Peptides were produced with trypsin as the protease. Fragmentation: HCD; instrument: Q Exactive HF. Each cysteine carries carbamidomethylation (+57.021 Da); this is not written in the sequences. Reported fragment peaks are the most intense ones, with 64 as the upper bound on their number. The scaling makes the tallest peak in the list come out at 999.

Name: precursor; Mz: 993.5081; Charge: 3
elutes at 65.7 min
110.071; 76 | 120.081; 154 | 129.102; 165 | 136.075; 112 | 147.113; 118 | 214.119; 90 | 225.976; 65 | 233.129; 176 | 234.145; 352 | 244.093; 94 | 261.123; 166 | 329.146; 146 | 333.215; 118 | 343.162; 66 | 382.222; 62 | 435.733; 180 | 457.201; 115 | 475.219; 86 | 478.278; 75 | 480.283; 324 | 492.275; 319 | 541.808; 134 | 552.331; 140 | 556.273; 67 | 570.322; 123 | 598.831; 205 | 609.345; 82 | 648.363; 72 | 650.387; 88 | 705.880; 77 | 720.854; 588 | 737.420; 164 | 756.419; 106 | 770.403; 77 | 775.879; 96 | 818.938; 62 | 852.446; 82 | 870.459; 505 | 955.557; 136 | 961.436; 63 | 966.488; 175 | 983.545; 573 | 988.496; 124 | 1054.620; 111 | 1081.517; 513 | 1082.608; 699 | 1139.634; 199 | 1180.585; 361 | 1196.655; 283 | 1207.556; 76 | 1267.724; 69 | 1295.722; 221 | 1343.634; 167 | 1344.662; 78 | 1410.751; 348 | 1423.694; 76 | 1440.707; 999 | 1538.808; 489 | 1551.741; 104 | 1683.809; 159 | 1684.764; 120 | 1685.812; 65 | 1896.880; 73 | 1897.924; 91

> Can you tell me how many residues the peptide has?
The peptide is 29 residues long.

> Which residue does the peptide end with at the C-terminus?
Residue: lysine (K).

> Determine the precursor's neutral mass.
Using (m/z − 1.00728) × 3, the mass is 2977.502 Da.

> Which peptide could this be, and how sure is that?
RGPAGLGFNIVGGVDQPYVDNDSGIFVSK (secure)

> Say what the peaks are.
147.113 → y1
234.145 → y2
333.215 → y3
480.283 → y4
650.387 → y6
737.420 → y7
852.446 → y8
966.488 → y9
1081.517 → y10
1180.585 → y11
1440.707 → y13
720.854 → y13 2+
382.222 → b4
552.331 → b6
609.345 → b7
756.419 → b8
870.459 → b9
435.733 → b9 2+
983.545 → b10
492.275 → b10 2+
1082.608 → b11
541.808 → b11 2+
1139.634 → b12
570.322 → b12 2+
1196.655 → b13
598.831 → b13 2+
1295.722 → b14
648.363 → b14 2+
1410.751 → b15
705.880 → b15 2+
1538.808 → b16
129.102 → y1-H2O
1551.741 → y14-NH3
775.879 → y14-H2O 2+
1054.620 → a11
1267.724 → a14
214.119 → VGG internal
233.129 → PY-CO internal
244.093 → DQ internal
261.123 → PY internal
329.146 → VDN internal
343.162 → VDQ internal
475.219 → PYVD internal
120.081 → imm(F)
136.075 → imm(Y)

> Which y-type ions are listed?
y1, y2, y3, y4, y6, y7, y8, y9, y10, y11 and y13.

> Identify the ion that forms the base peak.
m/z 1440.707 is assigned as y13, that is, the last 13 residues (PYVDNDSGIFVSK), charge 1+.